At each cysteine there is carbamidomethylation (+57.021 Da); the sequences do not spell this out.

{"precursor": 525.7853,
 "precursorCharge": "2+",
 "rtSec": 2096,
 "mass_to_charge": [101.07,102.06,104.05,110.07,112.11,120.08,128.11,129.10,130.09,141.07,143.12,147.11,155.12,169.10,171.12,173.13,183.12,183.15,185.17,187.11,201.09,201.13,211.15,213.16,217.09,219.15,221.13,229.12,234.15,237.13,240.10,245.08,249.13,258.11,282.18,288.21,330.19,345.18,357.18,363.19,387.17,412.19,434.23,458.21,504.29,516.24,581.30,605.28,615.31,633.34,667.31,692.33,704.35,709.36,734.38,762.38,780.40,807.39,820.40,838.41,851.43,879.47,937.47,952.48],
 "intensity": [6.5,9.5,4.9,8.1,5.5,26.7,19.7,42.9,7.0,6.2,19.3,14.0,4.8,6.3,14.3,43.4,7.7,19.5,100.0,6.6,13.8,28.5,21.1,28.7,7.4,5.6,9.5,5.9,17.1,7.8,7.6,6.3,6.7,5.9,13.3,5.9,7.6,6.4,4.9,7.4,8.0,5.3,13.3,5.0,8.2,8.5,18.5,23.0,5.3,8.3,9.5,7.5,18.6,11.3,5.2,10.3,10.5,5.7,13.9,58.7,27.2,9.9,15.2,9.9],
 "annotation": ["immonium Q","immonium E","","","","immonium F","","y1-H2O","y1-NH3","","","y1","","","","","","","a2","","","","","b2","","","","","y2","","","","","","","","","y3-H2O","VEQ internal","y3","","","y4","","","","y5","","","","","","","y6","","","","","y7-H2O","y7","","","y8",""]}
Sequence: LVEQFAESK
Match probability: 99%
Formula: C47H75N11O16; Error: +15.9 ppm; Cleavages seen: 8 of 8; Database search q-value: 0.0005; Protein's organism: Carnobacterium divergens; Order not fixed by the main ion series: none

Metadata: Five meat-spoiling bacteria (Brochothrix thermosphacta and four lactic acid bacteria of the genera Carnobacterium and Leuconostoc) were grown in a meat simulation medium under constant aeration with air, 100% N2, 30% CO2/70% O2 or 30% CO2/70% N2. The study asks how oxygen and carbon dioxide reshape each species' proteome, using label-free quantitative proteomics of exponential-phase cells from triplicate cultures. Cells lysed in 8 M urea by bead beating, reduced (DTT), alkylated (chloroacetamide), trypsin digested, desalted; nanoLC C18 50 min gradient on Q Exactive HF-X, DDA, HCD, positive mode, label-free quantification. Experimental condition: material: bacterial cells; medium: meat simulation medium; time: exponential growth phase. Digestion was done with trypsin. How were the spectra acquired? On Q Exactive HF-X, using HCD.